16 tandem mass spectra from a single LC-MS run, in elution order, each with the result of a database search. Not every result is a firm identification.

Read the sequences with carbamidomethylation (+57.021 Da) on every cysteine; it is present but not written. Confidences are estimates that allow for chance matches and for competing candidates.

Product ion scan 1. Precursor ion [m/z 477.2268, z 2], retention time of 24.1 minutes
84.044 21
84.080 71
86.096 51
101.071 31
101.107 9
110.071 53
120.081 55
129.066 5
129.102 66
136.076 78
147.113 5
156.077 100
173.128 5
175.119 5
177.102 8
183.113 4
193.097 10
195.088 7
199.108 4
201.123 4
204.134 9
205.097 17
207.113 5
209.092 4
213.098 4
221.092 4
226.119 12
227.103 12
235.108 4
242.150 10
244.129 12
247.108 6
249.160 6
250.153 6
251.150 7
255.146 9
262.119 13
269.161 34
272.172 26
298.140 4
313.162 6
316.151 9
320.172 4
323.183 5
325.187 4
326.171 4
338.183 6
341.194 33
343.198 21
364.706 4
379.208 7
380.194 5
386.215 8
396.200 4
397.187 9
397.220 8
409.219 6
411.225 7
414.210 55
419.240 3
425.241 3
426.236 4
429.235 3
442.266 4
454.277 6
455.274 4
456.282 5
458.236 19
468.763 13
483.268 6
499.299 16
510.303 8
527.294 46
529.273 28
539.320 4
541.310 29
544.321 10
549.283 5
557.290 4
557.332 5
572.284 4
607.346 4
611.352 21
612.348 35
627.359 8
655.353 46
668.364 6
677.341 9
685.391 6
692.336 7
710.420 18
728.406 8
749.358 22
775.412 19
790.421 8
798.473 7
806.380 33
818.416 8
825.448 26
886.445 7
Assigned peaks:
E-H2O immonium	84.044
F immonium	120.081
Y immonium	136.076
y1	175.119
a2	177.102
b2	205.097
y2-NH3	255.146
b3	262.119
y2	272.172
y4	458.236
y5	529.273
y6	692.336
y7	749.358
y8	806.380
Peptide call: FGGYAGEPR
P(correct): 0.95
Measured neutral mass: 952.439 Da

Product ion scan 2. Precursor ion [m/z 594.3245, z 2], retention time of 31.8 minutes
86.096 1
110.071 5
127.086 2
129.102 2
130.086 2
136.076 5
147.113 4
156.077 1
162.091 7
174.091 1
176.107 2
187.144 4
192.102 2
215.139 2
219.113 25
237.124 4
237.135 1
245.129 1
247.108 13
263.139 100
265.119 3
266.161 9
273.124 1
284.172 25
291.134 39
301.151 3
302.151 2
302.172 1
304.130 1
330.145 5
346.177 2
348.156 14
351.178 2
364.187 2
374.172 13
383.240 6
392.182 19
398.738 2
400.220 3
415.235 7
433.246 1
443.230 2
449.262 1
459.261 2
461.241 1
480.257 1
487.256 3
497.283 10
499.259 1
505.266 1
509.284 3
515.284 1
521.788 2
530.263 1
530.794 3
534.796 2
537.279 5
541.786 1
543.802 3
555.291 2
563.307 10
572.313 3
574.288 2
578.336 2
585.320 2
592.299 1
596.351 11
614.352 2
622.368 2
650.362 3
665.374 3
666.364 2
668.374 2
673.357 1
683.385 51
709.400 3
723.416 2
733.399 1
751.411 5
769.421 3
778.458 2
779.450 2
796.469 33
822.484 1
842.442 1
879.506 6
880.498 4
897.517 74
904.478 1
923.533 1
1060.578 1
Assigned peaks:
L/I immonium	86.096
H immonium	110.071
y1-H2O	129.102
y1-NH3	130.086
Y immonium	136.076
y1	147.113
internal-TI-CO	187.144
internal-TI	215.139
internal-YT-CO	237.124
internal-VH	237.135
internal-YT-H2O	247.108
a2	263.139
internal-YT	265.119
y2-H2O	266.161
b2-H2O	273.124
y2	284.172
b2	291.134
internal-SVN	301.151
internal-TIS	302.172
internal-NVH	351.178
a3	364.187
b3-H2O	374.172
y3	383.240
b3	392.182
y7 2+	398.738
internal-SVNV	400.220
y8 2+	449.262
y4-NH3	480.257
b4-H2O	487.256
y4	497.283
b4	505.266
y9-H2O 2+	521.788
y9 2+	530.794
b5-H2O	574.288
precursor-H2O 2+	585.320
b5	592.299
y5	596.351
y6-H2O	665.374
y6-NH3	666.364
b6-H2O	673.357
y6	683.385
y7-H2O	778.458
y7	796.469
y8-H2O	879.506
y8-NH3	880.498
y8	897.517
b8	904.478
y9	1060.578
Peptide call: [+26.0157]-TYTISVNVHK
P(correct): 0.85
Measured neutral mass: 1186.634 Da

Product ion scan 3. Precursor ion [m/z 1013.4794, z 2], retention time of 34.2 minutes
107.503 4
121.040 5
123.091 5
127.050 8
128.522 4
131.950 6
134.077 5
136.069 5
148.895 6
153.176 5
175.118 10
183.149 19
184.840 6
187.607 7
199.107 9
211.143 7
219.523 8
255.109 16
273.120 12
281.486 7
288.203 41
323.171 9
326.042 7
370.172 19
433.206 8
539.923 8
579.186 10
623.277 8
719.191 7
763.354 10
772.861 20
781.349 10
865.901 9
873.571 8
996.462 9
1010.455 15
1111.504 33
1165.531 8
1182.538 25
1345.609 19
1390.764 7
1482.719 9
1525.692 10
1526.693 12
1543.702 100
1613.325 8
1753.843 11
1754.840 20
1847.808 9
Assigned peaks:
b2-H2O	127.050
y1	175.118
internal-PL-CO	183.149
internal-PT	199.107
internal-PL	211.143
b3-H2O	255.109
b3	273.120
y2	288.203
b4	370.172
internal-PTYA	433.206
y5	623.277
y7	781.349
y9	1010.455
y10	1111.504
y11	1182.538
y12	1345.609
y14-H2O	1525.692
y14-H2O isotope	1526.693
y14	1543.702
y16	1753.843
y16 isotope	1754.840
Peptide call: GSQPLPTYATTQSAGM[+31.9898]DLR
P(correct): 0.85
Measured neutral mass: 2024.944 Da

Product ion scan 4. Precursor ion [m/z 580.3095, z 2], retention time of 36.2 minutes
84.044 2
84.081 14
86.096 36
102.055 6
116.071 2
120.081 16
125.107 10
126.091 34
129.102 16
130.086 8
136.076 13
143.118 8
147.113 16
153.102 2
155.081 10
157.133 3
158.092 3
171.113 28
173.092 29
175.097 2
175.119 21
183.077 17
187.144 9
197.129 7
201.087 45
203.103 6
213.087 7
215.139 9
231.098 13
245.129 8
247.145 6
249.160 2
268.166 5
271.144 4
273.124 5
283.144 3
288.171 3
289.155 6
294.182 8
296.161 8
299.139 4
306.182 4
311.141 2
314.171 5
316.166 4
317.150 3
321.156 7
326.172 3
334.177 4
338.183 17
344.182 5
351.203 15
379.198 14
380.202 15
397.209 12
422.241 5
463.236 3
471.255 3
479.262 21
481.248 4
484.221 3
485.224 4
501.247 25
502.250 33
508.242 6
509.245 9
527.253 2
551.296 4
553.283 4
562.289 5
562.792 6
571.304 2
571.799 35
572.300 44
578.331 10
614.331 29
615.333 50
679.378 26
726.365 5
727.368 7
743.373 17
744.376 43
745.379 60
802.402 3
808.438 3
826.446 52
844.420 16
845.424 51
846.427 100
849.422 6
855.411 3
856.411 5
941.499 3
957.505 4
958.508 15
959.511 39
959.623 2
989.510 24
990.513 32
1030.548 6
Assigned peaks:
K-NH3 immonium	84.081
F immonium	120.081
y1-H2O	129.102
y1-NH3	130.086
Y immonium	136.076
a1	143.118
y1	147.113
b1	171.113
y2	294.182
a2	306.182
b2-H2O	316.166
b2-NH3	317.150
b2	334.177
y3	351.203
y4	422.241
b3-H2O	463.236
y5	479.262
b3	481.248
precursor-H2O 2+	571.304
precursor-NH3 2+	571.799
precursor-NH3 2+ isotope	572.300
y6	578.331
y7	679.378
y8-H2O	808.438
y8	826.446
b8-NH3	849.422
y9	989.510
Peptide call: [+42.0106]-KYFTVGAGFK
P(correct): 0.85
Measured neutral mass: 1158.604 Da

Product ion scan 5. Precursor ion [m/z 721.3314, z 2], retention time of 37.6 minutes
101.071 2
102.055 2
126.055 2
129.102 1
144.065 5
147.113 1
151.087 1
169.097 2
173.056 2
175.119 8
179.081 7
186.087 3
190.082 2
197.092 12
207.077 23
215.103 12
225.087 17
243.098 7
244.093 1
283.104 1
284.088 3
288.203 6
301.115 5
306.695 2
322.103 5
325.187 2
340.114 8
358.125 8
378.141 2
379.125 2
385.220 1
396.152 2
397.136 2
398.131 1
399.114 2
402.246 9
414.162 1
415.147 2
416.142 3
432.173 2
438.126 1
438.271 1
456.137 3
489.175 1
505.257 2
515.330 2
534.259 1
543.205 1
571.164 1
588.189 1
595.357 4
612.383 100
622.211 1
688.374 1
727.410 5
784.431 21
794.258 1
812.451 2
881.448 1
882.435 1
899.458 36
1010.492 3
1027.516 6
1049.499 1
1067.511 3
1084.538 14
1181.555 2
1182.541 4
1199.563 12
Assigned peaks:
Q immonium	101.071
E immonium	102.055
a1	144.065
internal-DG	173.056
y1	175.119
internal-GQ	186.087
a2	215.103
b2-H2O	225.087
b2	243.098
internal-QD	244.093
y2	288.203
internal-DGQ	301.115
internal-PLN	325.187
b3-H2O	340.114
b3	358.125
y3-NH3	385.220
b4-H2O	397.136
y3	402.246
b4	415.147
internal-DGQD	416.142
internal-PLNI	438.271
y9-H2O 2+	505.257
y4	515.330
y10-NH3 2+	534.259
b5	543.205
y5-NH3	595.357
y5	612.383
y6	727.410
y7	784.431
y8-H2O	881.448
y8-NH3	882.435
y8	899.458
y9-NH3	1010.492
y9	1027.516
y10-NH3	1067.511
y10	1084.538
y11-H2O	1181.555
y11-NH3	1182.541
y11	1199.563
Peptide call: [+42.0106]-EADGQDGDPLNIR
P(correct): 0.70
Measured neutral mass: 1440.648 Da

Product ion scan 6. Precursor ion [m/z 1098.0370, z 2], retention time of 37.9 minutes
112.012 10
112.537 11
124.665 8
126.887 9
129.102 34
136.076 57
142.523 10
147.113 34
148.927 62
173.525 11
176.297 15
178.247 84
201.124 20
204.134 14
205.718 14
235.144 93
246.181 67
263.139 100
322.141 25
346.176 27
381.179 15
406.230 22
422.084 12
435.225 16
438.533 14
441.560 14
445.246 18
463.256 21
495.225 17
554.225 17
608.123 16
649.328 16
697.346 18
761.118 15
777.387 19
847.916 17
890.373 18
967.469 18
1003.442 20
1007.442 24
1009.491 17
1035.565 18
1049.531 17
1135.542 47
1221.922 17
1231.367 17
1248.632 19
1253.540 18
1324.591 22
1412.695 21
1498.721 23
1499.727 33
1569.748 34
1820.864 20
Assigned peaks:
y1-H2O	129.102
Y immonium	136.076
y1	147.113
internal-LS	201.124
a2	235.144
y2	246.181
b2	263.139
internal-SYA	322.141
internal-LSYA	435.225
b4-H2O	445.246
b4	463.256
y9-H2O 2+	495.225
y6	649.328
b6	697.346
y7	777.387
y9	1007.442
y10	1135.542
y11	1248.632
y13	1498.721
y13 isotope	1499.727
y14	1569.748
Peptide call: YVLSYASYIKDDQAGGW[+31.9898]VK
P(correct): 0.85
Measured neutral mass: 2194.059 Da

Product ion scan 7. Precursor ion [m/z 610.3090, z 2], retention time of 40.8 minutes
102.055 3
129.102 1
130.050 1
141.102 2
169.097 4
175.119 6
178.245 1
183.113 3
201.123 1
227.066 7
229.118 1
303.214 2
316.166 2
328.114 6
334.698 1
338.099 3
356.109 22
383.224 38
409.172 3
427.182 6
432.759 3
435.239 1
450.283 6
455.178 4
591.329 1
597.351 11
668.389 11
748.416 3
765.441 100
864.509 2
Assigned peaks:
a1	102.055
internal-PA-CO	141.102
internal-PA	169.097
y1	175.119
internal-EV-CO	201.123
b2	227.066
internal-EV	229.118
y2	303.214
internal-PAF	316.166
a3	328.114
y5 2+	334.698
b3-H2O	338.099
b3	356.109
y6 2+	383.224
a4	427.182
y7 2+	432.759
y3	450.283
b4	455.178
internal-PAFFK	591.329
y4	597.351
y5	668.389
y6-NH3	748.416
y6	765.441
y7	864.509
Peptide call: ED[-18.0106]EVPAFFKR
P(correct): 0.65
Next best: EDE[-18.0106]VPAFFKR 0.15; E[-18.0106]DEVPAFFKR 0.10
Measured neutral mass: 1218.603 Da

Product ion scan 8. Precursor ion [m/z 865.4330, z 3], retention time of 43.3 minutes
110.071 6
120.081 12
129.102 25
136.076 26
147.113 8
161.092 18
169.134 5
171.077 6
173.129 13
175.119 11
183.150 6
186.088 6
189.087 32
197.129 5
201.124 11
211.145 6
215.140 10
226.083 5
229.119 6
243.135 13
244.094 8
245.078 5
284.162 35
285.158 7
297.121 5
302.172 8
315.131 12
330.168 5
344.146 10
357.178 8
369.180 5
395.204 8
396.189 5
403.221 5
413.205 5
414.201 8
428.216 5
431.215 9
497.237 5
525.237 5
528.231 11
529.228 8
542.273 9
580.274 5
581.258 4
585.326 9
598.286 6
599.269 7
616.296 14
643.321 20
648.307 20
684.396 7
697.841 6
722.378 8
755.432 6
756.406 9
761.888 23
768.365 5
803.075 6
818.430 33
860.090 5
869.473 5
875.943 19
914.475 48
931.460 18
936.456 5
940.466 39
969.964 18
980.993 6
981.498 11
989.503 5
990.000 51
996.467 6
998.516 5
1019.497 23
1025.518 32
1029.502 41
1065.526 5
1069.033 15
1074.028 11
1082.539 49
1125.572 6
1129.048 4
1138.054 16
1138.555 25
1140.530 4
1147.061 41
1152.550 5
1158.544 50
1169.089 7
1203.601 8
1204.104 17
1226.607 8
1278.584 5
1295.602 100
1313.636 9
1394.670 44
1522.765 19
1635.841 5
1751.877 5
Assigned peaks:
H immonium	110.071
F immonium	120.081
Y immonium	136.076
a2	161.092
b2-H2O	171.077
internal-SI-CO	173.129
y1	175.119
internal-NA	186.088
b2	189.087
internal-TI-H2O	197.129
internal-SI	201.124
internal-TI	215.140
internal-EN-H2O	226.083
internal-VQ[+0.9840]	229.119
internal-IE	243.135
internal-EN	244.094
internal-Q[+0.9840]D	245.078
b3-H2O	284.162
internal-NAV	285.158
internal-ENA-H2O	297.121
b3	302.172
internal-ENA	315.131
internal-SIE	330.168
internal-VQ[+0.9840]D	344.146
internal-IEN	357.178
y3	395.204
a4	403.221
b4-H2O	413.205
internal-ENAV	414.201
internal-IENA	428.216
b4	431.215
b5-NH3	528.231
y4	542.273
b6-H2O	598.286
b6-NH3	599.269
b6	616.296
y5	643.321
y11 2+	648.307
y12 2+	697.841
y6	756.406
y13 2+	761.888
y14 2+	818.430
y15 2+	875.943
y8	914.475
y16-H2O 2+	931.460
y16 2+	940.466
y17-H2O 2+	980.993
y17-H2O 2+ isotope	981.498
y17 2+	990.000
y18 2+	1025.518
y9	1029.502
y19-NH3 2+	1074.028
y19 2+	1082.539
b21 2+	1129.048
y20-H2O 2+	1138.054
y20-NH3 2+	1138.555
y10-H2O	1140.530
y20 2+	1147.061
y10	1158.544
y21 2+	1203.601
y21 2+ isotope	1204.104
y11-NH3	1278.584
y11	1295.602
y12	1394.670
y13	1522.765
y14	1635.841
Peptide call: TSIENAVQ[+0.9840]DIKVHEDGTITFGYR
P(correct): 0.99
Measured neutral mass: 2593.277 Da

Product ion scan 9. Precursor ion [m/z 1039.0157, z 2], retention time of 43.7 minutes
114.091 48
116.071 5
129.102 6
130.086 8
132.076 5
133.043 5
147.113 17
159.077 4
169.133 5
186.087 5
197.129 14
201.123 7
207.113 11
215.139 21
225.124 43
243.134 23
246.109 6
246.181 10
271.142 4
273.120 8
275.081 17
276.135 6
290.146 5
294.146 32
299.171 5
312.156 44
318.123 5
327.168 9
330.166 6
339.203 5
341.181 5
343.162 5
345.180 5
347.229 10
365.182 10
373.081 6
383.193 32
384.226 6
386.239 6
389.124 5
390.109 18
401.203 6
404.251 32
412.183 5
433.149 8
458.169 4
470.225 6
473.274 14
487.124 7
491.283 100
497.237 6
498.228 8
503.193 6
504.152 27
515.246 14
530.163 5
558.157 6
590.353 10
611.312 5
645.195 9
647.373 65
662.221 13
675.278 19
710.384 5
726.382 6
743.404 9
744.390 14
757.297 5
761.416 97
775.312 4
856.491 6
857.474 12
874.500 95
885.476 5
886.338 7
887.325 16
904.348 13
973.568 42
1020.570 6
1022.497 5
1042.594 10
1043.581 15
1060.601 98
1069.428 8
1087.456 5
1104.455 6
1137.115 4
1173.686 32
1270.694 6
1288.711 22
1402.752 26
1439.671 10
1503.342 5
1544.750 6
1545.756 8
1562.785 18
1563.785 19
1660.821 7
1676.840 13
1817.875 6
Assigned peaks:
a1	114.091
y1-H2O	129.102
y1-NH3	130.086
C(cam) immonium	133.043
y1	147.113
internal-SA	159.077
internal-AN	186.087
internal-LS	201.123
a2	215.139
b2-H2O	225.124
b2	243.134
internal-SGT	246.109
y2	246.181
internal-NGV	271.142
internal-SAN	273.120
internal-NC	275.081
b3-H2O	312.156
b3	330.166
internal-NDL	343.162
internal-VSGT	345.180
y3	347.229
b4-H2O	383.193
internal-VING	384.226
y4-H2O	386.239
internal-NCN	389.124
internal-CND	390.109
b4	401.203
y4	404.251
internal-SANC	433.149
y5-H2O	473.274
y5	491.283
b5-H2O	497.237
internal-CNDL	503.193
internal-NCND	504.152
b5	515.246
y6	590.353
y7	647.373
b6	675.278
y8-H2O	743.404
y8-NH3	744.390
y8	761.416
y9-H2O	856.491
y9-NH3	857.474
y9	874.500
b8-H2O	886.338
b8-NH3	887.325
b8	904.348
y10	973.568
y11-H2O	1042.594
y11-NH3	1043.581
y11	1060.601
b10	1104.455
y12	1173.686
y13-H2O	1270.694
y13	1288.711
y14	1402.752
y15-NH3	1545.756
y15	1562.785
y15 isotope	1563.785
y16	1676.840
y18-NH3	1817.875
Peptide call: [+42.0106]-VTSANCNDLSVINGVSGTVK
P(correct): 0.65
Measured neutral mass: 2076.017 Da

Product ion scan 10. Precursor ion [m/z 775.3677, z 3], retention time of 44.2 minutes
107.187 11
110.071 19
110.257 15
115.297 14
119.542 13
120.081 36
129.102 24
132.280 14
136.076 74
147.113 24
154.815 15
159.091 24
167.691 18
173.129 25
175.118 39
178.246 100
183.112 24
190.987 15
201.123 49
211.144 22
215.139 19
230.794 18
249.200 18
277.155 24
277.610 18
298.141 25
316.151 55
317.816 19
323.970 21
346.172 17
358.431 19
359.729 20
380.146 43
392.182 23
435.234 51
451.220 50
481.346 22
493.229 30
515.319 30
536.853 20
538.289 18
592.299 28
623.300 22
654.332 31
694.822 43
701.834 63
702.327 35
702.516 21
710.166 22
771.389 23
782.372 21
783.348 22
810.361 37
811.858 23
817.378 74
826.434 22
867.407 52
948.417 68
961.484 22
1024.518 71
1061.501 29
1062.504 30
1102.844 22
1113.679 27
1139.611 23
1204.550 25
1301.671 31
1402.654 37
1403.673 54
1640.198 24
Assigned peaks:
H immonium	110.071
Y immonium	136.076
a2	173.129
y1	175.118
b2-H2O	183.112
b2	201.123
b3-H2O	298.141
b3	316.151
internal-TDY	380.146
internal-DYL	392.182
y3	435.234
internal-TDYL	493.229
b5	592.299
y5	623.300
y12 2+	701.834
y14 2+	810.361
y7	817.378
y8	948.417
y9	1061.501
y9 isotope	1062.504
y10	1204.550
y12	1402.654
Peptide call: VTDYLIGCPTE[+14.0157]IMGHGMPYR
P(correct): 0.90
Measured neutral mass: 2323.081 Da

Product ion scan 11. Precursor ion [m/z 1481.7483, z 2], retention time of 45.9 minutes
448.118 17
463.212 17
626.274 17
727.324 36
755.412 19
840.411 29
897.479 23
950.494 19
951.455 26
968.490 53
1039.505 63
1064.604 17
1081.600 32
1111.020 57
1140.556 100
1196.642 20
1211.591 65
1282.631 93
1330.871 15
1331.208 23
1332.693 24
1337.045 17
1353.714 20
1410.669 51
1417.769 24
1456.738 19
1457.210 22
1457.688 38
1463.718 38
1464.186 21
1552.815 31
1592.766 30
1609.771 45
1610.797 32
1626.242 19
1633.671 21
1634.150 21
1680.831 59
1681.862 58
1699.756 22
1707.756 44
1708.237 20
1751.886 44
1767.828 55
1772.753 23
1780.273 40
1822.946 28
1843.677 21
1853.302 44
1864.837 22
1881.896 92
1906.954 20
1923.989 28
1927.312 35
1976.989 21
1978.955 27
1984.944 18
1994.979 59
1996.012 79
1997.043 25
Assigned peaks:
y4	463.212
y5	626.274
y6	727.324
b8	755.412
y7	840.411
b10	897.479
b11-H2O	950.494
y8-NH3	951.455
y9	1039.505
b12	1081.600
y10	1140.556
y11	1211.591
y12	1282.631
b15	1353.714
y13	1410.669
y14-H2O	1463.718
b17	1552.815
y15-NH3	1592.766
y15	1609.771
y16	1680.831
b19	1751.886
y17	1767.828
b20	1822.946
y18	1881.896
b21-NH3	1906.954
b21	1923.989
b22-H2O	1976.989
y19	1994.979
Peptide call: AQASVVQAAAALNSAQAQAATAQLTYNN[+0.9840]SK
P(correct): 0.50
Next best: AQASVVQAAAALNSAQAQAATAQLTYN[+0.9840]NSK 0.45
Measured neutral mass: 2961.482 Da

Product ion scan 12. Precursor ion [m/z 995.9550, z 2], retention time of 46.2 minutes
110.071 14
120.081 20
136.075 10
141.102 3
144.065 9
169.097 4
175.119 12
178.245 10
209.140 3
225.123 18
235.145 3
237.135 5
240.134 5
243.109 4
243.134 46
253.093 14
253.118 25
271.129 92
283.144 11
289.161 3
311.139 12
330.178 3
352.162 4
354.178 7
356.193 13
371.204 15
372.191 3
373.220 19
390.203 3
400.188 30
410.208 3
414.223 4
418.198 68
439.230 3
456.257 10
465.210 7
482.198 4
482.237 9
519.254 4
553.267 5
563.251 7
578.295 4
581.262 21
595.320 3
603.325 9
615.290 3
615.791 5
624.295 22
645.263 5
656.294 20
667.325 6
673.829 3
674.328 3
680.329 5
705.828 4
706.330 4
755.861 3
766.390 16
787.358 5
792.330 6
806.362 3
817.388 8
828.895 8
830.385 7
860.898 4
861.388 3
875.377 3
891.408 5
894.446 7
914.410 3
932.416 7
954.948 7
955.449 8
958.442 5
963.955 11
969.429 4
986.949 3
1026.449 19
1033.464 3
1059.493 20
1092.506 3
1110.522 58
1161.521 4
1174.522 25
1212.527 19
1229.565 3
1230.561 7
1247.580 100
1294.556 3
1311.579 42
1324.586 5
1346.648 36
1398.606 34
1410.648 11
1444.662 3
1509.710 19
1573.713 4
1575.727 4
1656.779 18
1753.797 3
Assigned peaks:
H immonium	110.071
F immonium	120.081
Y immonium	136.075
a1	144.065
y1	175.119
internal-VH-CO	209.140
internal-VH	237.135
a2	243.134
internal-HD	253.093
b2-H2O	253.118
b2	271.129
internal-FY-CO	283.144
internal-FY	311.139
internal-VHD	352.162
y3-NH3	356.193
y3	373.220
a3	390.203
b3-H2O	400.188
internal-VFY	410.208
b3	418.198
y4-CH4SO	456.257
internal-HDTQ	482.198
a4	553.267
b4-H2O	563.251
b4	581.262
y5-CH4SO	603.325
y10-CH4SO 2+	624.295
y10 2+	656.294
y5	667.325
y11-CH4SO 2+	673.829
y11-CH4SO 2+ isotope	674.328
b5	680.329
y11 2+	705.828
y11 2+ isotope	706.330
y6-CH4SO	766.390
y12 2+	787.358
b6	817.388
y13-CH4SO 2+	828.895
y6	830.385
y13 2+	860.898
y7-CH4SO	894.446
b7-H2O	914.410
b7	932.416
y7	958.442
precursor-CH4SO 2+	963.955
precursor-H2O 2+	986.949
b8	1033.464
y8	1059.493
y9-CH4SO	1110.522
b9	1161.521
y9	1174.522
y10-CH4SO	1247.580
y10-NH3	1294.556
y10	1311.579
b10	1324.586
y11-CH4SO	1346.648
y11	1410.648
y12-CH4SO	1509.710
y12	1573.713
y13-CH4SO	1656.779
Peptide call: [+42.0106]-EVFYVHDTQYFM[+15.9949]PTR
P(correct): 0.65
Measured neutral mass: 1989.895 Da

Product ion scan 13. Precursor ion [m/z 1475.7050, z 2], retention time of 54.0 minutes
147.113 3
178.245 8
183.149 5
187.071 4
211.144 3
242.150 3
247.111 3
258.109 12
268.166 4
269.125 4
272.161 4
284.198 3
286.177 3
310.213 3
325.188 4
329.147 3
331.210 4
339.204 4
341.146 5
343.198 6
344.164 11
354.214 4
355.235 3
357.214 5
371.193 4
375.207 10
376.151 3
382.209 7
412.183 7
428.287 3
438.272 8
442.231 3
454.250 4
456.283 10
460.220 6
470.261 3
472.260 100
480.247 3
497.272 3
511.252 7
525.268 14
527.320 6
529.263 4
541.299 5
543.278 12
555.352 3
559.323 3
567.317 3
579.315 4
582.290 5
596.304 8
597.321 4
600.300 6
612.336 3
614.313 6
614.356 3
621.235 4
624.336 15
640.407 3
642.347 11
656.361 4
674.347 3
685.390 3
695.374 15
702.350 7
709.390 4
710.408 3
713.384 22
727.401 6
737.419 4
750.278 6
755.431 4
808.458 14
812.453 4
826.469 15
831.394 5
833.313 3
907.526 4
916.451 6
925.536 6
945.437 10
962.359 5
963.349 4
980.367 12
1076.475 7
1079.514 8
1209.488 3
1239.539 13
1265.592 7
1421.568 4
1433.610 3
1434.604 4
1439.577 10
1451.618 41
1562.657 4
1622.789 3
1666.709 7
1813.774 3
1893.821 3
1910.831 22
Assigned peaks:
y1	147.113
b2	187.071
internal-AVA	242.150
b3	258.109
internal-ALT-H2O	268.166
internal-TAV	272.161
internal-VAL	284.198
internal-ALT	286.177
internal-QPD	341.146
a4	343.198
internal-AVAL	355.235
internal-ALTA	357.214
b4	371.193
y3	375.207
internal-PDY	376.151
y4-H2O	454.250
internal-PFSQ	460.220
y4	472.260
b6-H2O	525.268
b6	543.278
a7	614.356
internal-PDYMN	621.235
b7-H2O	624.336
b7	642.347
a8	685.390
b8-H2O	695.374
y6	702.350
b8	713.384
internal-PDYMNE	750.278
b9-H2O	808.458
b9	826.469
y7	831.394
b10-H2O	907.526
b10	925.536
y8	945.437
y9	1076.475
y10	1239.539
y12-H2O	1433.610
y12-NH3	1434.604
y12	1451.618
y13-NH3	1562.657
y14	1666.709
y15	1813.774
y16-NH3	1893.821
y16	1910.831
Peptide call: GEALTAVALVNPFSQPDYMNETEPPMK with an M+1 precursor
P(correct): 0.98
Measured neutral mass: 2949.395 Da (M+1 peak)

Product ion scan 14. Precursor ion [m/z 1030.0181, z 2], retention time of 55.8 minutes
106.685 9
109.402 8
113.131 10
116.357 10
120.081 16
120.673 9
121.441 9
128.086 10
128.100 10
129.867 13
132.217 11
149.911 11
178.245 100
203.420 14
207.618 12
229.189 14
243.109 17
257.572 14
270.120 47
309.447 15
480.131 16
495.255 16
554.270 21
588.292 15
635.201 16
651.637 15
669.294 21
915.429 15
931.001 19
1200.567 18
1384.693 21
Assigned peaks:
F immonium	120.081
y2	270.120
y5	554.270
y6	669.294
y11	1200.567
y13	1384.693
Peptide call: INQYGVLAAVFDVDNGIHN
P(correct): 0.90
Measured neutral mass: 2058.022 Da

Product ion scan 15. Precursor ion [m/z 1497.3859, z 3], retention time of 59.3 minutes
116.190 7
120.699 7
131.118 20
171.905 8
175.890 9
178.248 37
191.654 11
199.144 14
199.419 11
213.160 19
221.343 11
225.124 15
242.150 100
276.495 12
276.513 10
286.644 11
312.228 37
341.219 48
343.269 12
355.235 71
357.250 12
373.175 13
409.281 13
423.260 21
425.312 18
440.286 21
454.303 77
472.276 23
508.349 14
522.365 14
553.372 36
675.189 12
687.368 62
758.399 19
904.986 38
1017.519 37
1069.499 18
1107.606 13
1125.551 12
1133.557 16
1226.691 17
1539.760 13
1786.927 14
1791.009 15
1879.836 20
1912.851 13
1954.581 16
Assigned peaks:
internal-VV	199.144
internal-IV	213.160
b2-NH3	225.124
b2	242.150
internal-IVV	312.228
internal-QIV	341.219
b3	355.235
y3-NH3	373.175
internal-VVLP	409.281
internal-IVVL	425.312
internal-QIVV	440.286
b4	454.303
b5	553.372
y6	687.368
y7	758.399
y10	1017.519
Peptide call: LQIVVLPPSLTSIEEDAFLHSEGCDFYM[+15.9949]FDGTTAPTVNEK with an M+3 precursor
P(correct): 0.55
Measured neutral mass: 4489.136 Da (M+3 peak)

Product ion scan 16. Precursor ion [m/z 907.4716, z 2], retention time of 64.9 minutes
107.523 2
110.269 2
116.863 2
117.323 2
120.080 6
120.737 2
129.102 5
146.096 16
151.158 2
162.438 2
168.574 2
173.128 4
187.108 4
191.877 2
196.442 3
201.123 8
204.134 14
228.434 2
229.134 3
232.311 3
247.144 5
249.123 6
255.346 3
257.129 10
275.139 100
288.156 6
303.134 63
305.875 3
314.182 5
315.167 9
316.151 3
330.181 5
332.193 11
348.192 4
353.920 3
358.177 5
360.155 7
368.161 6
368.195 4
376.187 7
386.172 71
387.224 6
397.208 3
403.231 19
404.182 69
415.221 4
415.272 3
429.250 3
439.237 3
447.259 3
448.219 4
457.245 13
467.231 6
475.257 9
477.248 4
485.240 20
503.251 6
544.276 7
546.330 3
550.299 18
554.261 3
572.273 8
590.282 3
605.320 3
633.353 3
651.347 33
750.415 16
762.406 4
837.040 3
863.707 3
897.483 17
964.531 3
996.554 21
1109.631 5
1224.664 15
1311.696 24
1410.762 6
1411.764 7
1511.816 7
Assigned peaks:
F immonium	120.080
y1-H2O	129.102
internal-TV-CO	173.128
y2-NH3	187.108
internal-TV	201.123
y2	204.134
internal-VF	247.144
internal-FT	249.123
a2	275.139
internal-TVS	288.156
b2	303.134
y3-H2O	314.182
y3-NH3	315.167
internal-SDL	316.151
internal-FTV-H2O	330.181
y3	332.193
internal-FTV	348.192
a3	376.187
b3-H2O	386.172
y4	403.231
b3	404.182
internal-VSDL	415.221
internal-VFVT	447.259
internal-TFAQ	448.219
a4	475.257
b4-H2O	485.240
b4	503.251
y5	550.299
b5-H2O	572.273
b5	590.282
y6	651.347
y7	750.415
y8	897.483
y9	996.554
y10	1109.631
y11	1224.664
y12	1311.696
y13	1410.762
y13 isotope	1411.764
y14	1511.816
Peptide call: [+26.0157]-EFTVSDLVFVTFAQGK
P(correct): 0.90
Measured neutral mass: 1812.929 Da

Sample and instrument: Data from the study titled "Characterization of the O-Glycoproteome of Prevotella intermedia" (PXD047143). Source organism: Prevotella intermedia ATCC 25611 = DSM 20706. Experimental condition: strain: ATCC 25611. Digestion of the proteins employed trypsin. Instrument = Orbitrap Fusion Lumos.